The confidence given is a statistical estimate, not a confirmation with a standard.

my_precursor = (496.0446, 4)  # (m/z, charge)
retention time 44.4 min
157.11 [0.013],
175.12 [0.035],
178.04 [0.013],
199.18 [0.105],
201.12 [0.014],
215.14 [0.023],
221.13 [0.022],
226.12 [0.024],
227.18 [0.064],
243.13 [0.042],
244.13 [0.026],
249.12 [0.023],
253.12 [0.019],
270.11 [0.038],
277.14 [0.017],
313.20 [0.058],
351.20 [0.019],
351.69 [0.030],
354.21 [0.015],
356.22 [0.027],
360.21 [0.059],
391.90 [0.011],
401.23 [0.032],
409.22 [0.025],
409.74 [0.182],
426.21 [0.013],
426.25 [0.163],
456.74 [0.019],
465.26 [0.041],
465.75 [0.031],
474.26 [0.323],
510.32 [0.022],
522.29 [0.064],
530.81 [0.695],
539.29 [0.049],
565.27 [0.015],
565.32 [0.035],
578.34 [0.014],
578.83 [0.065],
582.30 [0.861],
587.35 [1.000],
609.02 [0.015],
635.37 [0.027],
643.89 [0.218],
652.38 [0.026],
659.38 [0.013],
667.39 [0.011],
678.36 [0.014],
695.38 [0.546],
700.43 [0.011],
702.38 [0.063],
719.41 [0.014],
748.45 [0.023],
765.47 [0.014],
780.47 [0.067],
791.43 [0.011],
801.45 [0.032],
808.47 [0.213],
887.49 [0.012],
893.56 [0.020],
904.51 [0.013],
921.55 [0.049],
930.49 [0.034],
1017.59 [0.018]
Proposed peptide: (+43.01)-LRPGDIILLEVHRPGPR
Certainty: more likely than not
Fragment annotation: 587.35: y(10)(2+); 582.30: b(5); 530.81: y(9)(2+); 695.38: b(6); 474.26: y(8)(2+); 643.89: y(11)(2+); 808.47: b(7); 409.74: y(7)(2+); 426.25: y(4); 199.18: internal II-CO; 780.47: a(7); 578.83: y(10)-NH3(2+); 522.29: y(9)-NH3(2+); 227.18: internal II; 702.38: y(6)-NH3; 360.21: y(6)(2+); 313.20: b(2); 921.55: b(8); 243.13: internal LE; 465.26: y(8)-H2O(2+); 270.11: internal PGD; 565.32: y(5)-NH3; 175.12: y(1); 930.49: y(8)-NH3; 801.45: y(7)-NH3; 401.23: y(7)-NH3(2+); 465.75: y(8)-NH3(2+); 351.69: y(6)-NH3(2+); 356.22: internal LLE; 409.22: y(4)-NH3; 215.14: internal LE-CO; 893.56: a(8); 609.02: y(16)(3+); 565.27: b(5)-NH3; 354.21: y(9)(3+); 678.36: b(6)-NH3; 578.34: y(10)-H2O(2+); 719.41: y(6); 426.21: internal RPGD; 157.11: y(1)-H2O; 700.43: y(12)(2+); 791.43: b(7)-NH3; 391.90: y(10)(3+); 667.39: a(6)

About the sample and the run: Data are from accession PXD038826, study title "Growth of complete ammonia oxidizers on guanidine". Source organism: Candidatus Nitrospira inopinata. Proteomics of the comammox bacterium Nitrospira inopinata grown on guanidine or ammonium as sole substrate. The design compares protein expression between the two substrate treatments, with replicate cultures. The enzyme used for digestion was trypsin. Acquired on Q Exactive HF with HCD.